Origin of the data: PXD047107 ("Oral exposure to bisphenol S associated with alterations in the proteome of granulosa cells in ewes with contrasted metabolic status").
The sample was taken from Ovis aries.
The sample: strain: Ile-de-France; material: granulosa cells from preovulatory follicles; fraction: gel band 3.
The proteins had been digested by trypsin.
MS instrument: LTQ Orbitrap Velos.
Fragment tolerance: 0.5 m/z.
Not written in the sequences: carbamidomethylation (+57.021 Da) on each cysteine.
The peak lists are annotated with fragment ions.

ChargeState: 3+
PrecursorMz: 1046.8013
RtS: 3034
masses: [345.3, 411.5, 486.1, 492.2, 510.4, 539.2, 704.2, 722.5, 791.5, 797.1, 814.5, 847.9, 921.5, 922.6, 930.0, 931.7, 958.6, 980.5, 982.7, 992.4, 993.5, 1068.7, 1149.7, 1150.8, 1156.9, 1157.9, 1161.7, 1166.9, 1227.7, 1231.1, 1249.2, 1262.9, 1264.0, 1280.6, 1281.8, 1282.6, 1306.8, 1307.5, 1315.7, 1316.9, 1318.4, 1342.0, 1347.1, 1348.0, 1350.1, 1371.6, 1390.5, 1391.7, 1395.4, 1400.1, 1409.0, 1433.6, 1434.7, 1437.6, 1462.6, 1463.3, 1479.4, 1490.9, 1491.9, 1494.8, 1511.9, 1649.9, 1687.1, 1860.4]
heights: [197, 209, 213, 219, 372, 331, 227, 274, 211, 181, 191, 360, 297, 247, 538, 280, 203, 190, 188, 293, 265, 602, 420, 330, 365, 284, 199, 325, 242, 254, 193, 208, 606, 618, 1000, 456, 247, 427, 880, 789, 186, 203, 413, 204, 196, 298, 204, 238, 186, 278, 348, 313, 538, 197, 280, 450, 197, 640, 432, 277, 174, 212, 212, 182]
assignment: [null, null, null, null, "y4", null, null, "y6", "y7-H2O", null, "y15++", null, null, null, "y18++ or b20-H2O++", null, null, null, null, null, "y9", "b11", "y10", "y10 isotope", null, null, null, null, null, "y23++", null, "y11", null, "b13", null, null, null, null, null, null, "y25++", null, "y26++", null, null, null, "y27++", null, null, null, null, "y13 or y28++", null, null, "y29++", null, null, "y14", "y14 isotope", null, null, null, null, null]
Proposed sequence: NTGSSGSSSFRPDSSGHGGNIRPSSPDWGTF
Match probability: 99%
Formula: C131H192N42O49
Calculated mass: 3137.3823 Da
Intensity explained: 32%
Backbone bonds with an ion: 14 of 30
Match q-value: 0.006
Neutral mass: 3137.382 Da
Residues the ladder does not order: N1-T2, G3-S4, S9-R11, P12-D13, S14-G16, G18-N20, P23-S25, P26-D27, W28-F31